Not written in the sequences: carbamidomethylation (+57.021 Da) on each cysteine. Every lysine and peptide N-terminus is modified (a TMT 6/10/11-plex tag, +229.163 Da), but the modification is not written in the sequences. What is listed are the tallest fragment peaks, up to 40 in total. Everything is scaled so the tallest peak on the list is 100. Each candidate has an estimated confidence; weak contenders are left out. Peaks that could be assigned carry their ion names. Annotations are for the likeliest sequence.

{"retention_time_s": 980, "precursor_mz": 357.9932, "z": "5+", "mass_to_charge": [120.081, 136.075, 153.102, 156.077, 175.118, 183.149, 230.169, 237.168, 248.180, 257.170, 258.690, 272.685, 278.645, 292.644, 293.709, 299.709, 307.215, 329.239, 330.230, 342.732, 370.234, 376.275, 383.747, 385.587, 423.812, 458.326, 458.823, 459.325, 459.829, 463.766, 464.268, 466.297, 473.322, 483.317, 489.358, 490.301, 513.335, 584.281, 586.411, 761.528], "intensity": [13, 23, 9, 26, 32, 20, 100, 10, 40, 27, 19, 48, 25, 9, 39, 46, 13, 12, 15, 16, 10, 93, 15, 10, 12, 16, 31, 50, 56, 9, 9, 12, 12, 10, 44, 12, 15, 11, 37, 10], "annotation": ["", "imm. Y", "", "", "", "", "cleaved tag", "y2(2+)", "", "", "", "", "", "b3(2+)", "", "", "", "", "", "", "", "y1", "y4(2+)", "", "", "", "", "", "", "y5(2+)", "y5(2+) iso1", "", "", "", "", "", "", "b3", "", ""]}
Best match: GCHIYCHRPK, 99%
Elemental formula: C72[13C]8H126N22[15N]2O18S2 | Calculated mass: 1784.9332 Da | Mass error: -2.0 ppm | Share of listed intensity explained: 27% | Bond coverage: 5 of 9 | Protein match: Bromodomain adjacent to zinc finger domain protein 2A (BAZ2A, Q9UIF9) | Position in protein: 1700-1709 | Organism: Homo sapiens | Precursor neutral mass: 1784.930 Da | Order taken from the database: G1-H3, I4-Y5, H7-R8

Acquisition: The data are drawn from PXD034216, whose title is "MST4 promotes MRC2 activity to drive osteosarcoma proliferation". The origin of the sample is Homo sapiens. Experimental condition: strain: SaOS-2; material: osteosarcoma cells; tmt mix: MST4 overexpression and empty vector control, three replicates each. Cleaved with trypsin. Which instrument and fragmentation? Orbitrap Fusion and HCD.